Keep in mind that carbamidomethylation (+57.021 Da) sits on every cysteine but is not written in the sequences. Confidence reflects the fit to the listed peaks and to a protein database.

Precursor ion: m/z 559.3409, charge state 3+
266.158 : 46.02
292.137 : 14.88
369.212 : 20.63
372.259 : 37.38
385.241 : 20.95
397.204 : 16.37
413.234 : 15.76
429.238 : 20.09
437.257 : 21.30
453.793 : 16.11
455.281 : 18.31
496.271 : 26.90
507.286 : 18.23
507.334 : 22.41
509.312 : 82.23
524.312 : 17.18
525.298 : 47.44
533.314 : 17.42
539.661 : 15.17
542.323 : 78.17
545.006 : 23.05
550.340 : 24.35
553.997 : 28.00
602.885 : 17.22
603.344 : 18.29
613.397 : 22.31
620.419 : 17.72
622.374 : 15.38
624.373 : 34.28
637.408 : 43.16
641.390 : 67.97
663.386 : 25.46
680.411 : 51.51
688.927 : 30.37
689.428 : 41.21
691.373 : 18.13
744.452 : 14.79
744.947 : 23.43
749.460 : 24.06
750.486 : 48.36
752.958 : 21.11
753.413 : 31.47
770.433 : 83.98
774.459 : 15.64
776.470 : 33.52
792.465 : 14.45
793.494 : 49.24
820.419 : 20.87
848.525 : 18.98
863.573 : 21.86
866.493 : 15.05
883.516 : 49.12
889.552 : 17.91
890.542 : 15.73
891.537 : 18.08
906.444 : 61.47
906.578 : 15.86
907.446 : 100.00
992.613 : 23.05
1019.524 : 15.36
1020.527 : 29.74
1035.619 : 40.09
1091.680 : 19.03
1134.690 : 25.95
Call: KQTALVELLK(+43.01)HKPK, 90%
Modified residues: carbamylation on K10; Calculated mass: 1675.0145 Da; Error: -8.1 ppm; Explained intensity: 52%; Bonds covered: 9 of 13; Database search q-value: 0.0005; Neutral mass: 1675.001 Da; Order not shown by the fragments: Q2-A4, K12-K14
Fragment assignments: 372.259 y3, 509.312 y4, 680.411 y5, 793.494 y6, 906.578 y7, 453.793 y7++, 1035.619 y8, 1134.690 y9, 774.459 y13++, 429.238 b4, 542.323 b5, 641.390 b6, 770.433 b7, 883.516 b8, 663.386 y5-NH3, 776.470 y6-NH3, 889.552 y7-NH3, 524.312 b5-H2O, 525.298 b5-NH3, 753.413 b7-NH3, 866.493 b8-NH3, 613.397 a6, 266.158 int(HK), 385.241 int(TALV), 413.234 int(ALVE), 437.257 int(K(+43.01)HK), 455.281 int(LVEL), 550.340 int(LK(+43.01)HK)

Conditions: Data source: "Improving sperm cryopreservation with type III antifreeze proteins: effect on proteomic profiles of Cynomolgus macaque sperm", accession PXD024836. Experimental condition: organism: Macaca fascicularis; material: sperm. Peptides were generated by digestion with trypsin. The data come from timsTOF Pro.